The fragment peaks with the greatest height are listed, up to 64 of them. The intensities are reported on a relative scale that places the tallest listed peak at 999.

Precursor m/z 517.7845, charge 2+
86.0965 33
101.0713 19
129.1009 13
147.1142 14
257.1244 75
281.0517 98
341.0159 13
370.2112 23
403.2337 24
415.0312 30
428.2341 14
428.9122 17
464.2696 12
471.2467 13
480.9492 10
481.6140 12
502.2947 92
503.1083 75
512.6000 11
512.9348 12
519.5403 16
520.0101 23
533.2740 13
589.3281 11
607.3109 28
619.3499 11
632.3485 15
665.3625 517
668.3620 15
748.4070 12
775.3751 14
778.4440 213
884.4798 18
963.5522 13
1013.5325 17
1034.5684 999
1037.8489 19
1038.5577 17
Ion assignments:
| m/z | ion |
|---|---|
| 1034.5684 | precursor |
| 665.3625 | y5 |
| 778.4440 | y6 |
| 502.2947 | y4 |
| 257.1244 | b3 |
| 86.0965 | immonium L/I |
| 403.2337 | y3 |
| 370.2112 | b4 |
| 101.0713 | a2 |
| 632.3485 | b6 |
| 533.2740 | b5 |
Proposed peptide: AGQIYVLDR - favoured, 70%; AGQLYVLDR - outside chance, 30%
Leucine and isoleucine cannot be told apart here.
Observed mass: 1033.554 Da

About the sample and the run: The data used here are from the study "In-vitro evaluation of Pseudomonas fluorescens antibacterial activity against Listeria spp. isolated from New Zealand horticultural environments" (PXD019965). organism=Pseudomonas fluorescens. Sample conditions: material: cells; medium: BHI broth; time: 24 h growth; extract: whole-cell lysate, tryptic digest. Protease used: trypsin. Analysis was carried out on TripleTOF 6600.